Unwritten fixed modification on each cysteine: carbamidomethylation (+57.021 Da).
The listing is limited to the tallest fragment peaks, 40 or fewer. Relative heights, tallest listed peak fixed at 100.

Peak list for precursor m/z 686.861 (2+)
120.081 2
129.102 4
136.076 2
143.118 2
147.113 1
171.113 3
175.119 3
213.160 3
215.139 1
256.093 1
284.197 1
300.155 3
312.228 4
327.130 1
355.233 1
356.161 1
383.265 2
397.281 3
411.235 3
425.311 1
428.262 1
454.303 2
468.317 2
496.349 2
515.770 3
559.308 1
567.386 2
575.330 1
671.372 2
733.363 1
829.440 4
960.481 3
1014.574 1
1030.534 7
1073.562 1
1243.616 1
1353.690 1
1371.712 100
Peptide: AVELMGTPDQIAK [90%]
Theoretical neutral mass: 1371.7068 Da; Explained intensity: 12%; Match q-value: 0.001; Measured neutral mass: 1371.707 Da
Peak assignments: y1-H2O (129.102), a2 (143.118), y1 (147.113), b2 (171.113), b3 (300.155), y6 (671.372), y8 (829.440), y9 (960.481), y10 (1073.562)

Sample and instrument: The sample derives from Nicotiana benthamiana. Recorded for this sample: material: leaf nuclear fractions and isolated Cajal bodies; extract: fluorescence-activated sorted nuclei and particles, crosslink reversed; method: label-free, Orbitrap Exploris 480, top20 HCD; pooled peak list. The peptides come from proteins digested with trypsin. Peaks come from MaxQuant's processed lists, in which most multiply charged fragments are given as 1+.